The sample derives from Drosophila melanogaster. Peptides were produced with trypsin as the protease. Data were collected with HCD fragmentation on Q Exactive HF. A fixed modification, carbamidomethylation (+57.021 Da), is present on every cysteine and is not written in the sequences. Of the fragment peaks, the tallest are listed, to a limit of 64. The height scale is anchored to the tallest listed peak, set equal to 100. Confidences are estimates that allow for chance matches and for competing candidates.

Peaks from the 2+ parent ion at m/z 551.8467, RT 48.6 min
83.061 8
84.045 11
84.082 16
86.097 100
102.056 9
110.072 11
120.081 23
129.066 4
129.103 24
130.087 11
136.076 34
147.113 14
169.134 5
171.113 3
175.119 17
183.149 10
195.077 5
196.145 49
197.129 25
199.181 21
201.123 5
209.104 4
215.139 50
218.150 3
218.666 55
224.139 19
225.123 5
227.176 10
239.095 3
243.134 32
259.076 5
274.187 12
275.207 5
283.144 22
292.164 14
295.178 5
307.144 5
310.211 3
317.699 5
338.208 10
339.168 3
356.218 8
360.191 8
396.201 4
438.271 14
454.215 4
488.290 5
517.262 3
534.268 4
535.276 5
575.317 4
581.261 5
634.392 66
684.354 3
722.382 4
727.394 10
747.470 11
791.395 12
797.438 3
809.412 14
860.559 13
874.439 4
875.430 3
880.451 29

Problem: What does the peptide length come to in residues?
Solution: 9 residues.

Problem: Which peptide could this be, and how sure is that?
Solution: EILIPVYKK
Chance of being right: 99%
Next best: none

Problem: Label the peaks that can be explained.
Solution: {"y1": 147.113, "y2": 275.207, "y3": 438.271, "y5": 634.392, "y5 2+": 317.699, "y6": 747.470, "y7": 860.559, "b2": 243.134, "b3": 356.218, "y1-H2O": 129.103, "y1-NH3": 130.087, "b2-H2O": 225.123, "b3-H2O": 338.208, "a1": 102.056, "a2": 215.139, "internal PV-CO": 169.134, "internal PV": 197.129, "internal IL-CO": 199.181, "internal IL": 227.176, "internal YK": 292.164, "internal IPV": 310.211, "internal PVY": 360.191, "internal PVYK": 488.290, "imm E-H2O": 84.045, "imm K-NH3": 84.082, "imm L/I": 86.097, "imm Y": 136.076}

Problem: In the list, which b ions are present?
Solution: b2 and b3.

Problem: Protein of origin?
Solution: ATP-citrate synthase (Q6AWP8), residues 559 to 567 (not unique: other genes encoding it, 1).

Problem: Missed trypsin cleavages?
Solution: Yes, 1; the enzyme did not cut after K8.